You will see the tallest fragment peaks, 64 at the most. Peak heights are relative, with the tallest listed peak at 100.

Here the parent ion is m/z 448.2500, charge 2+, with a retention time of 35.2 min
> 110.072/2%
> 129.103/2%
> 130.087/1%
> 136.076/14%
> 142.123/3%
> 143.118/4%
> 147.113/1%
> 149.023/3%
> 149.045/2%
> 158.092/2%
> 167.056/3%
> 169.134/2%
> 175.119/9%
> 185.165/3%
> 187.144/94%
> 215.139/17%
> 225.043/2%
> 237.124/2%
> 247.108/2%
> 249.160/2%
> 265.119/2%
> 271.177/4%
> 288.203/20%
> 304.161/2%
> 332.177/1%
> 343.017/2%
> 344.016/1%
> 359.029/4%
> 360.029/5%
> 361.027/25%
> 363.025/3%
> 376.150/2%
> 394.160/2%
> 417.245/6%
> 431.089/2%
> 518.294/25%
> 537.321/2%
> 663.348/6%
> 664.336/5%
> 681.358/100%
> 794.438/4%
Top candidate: TLYTQ[Deamidated]IR
Assignment confidence: 99%
Modifications: deamidation on Q5; Theoretical neutral mass: 894.4811 Da; Matched intensity: 81%; Protein: COP9 signalosome complex subunit 1 (GPS1, Q13098); Neutral mass: 894.485 Da; Order not fixed by the main ion series: none
Fragment annotation:
- y5, 681.36
- a2, 187.14
- y4, 518.29
- y2, 288.20
- b2, 215.14
- imm Y, 136.08
- y1, 175.12
- y3, 417.25
- y5-H2O, 663.35
- y5-NH3, 664.34
- y6, 794.44
- y2-NH3, 271.18
- internal YTQ[Deamidated]-H2O, 376.15
- internal YT-CO, 237.12
- y1-NH3, 158.09
- internal YTQ[Deamidated], 394.16
- internal YT-H2O, 247.11
- internal YT, 265.12
- y5-H2O 2+, 332.18

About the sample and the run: Derived from Homo sapiens. The proteins underwent trypsin digestion. Fragmentation was carried out by HCD.